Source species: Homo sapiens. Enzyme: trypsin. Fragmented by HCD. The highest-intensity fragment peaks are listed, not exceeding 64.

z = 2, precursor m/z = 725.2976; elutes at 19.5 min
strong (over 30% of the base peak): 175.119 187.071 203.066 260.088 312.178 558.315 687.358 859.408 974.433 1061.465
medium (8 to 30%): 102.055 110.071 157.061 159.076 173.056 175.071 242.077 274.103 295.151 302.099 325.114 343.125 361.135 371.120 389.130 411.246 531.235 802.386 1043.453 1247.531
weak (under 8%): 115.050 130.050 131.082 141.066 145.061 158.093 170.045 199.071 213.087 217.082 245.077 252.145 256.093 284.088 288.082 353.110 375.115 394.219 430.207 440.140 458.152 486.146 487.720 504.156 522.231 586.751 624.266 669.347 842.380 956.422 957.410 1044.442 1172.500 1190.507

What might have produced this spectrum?
SDGESDGDEFVHR (prob. 0.99)

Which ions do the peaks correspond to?
* 102.055 = imm. E
* 110.071 = imm. H
* 145.061 = int(DG-28)
* 158.093 = y1-17
* 159.076 = int(GE-28)
* 173.056 = int(DG)
* 175.071 = a2
* 175.119 = y1
* 187.071 = int(GE)
* 199.071 = int(ES-18)
* 203.066 = b2
* 217.082 = int(ES)
* 242.077 = b3-18
* 245.077 = int(DE)
* 256.093 = int(GES-18)
* 260.088 = b3
* 274.103 = int(GES)
* 284.088 = int(DGE-18)
* 288.082 = int(DGD)
* 295.151 = y2-17
* 302.099 = int(DGE)
* 312.178 = y2
* 361.135 = a4
* 371.120 = b4-18
* 375.115 = int(SDGD)
* 389.130 = b4
* 394.219 = y3-17
* 411.246 = y3
* 430.207 = y7^2+
* 458.152 = b5-18
* 487.720 = y8^2+
* 522.231 = y9-18^2+
* 531.235 = y9^2+
* 558.315 = y4
* 586.751 = y10-18^2+
* 624.266 = y11^2+
* 669.347 = y5-18
* 687.358 = y5
* 802.386 = y6
* 842.380 = y7-17
* 859.408 = y7
* 956.422 = y8-18
* 957.410 = y8-17
* 974.433 = y8
* 1043.453 = y9-18
* 1044.442 = y9-17
* 1061.465 = y9
* 1172.500 = y10-18
* 1190.507 = y10
* 1247.531 = y11

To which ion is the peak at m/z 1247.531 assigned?
The ion observed at m/z 1247.531 is y11. It represents the last 11 residues (GESDGDEFVHR), charge 1+.

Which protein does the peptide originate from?
WW domain-binding protein 11 (WBP11, Q9Y2W2), residues 279 to 291.

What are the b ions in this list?
b2, b3 and b4.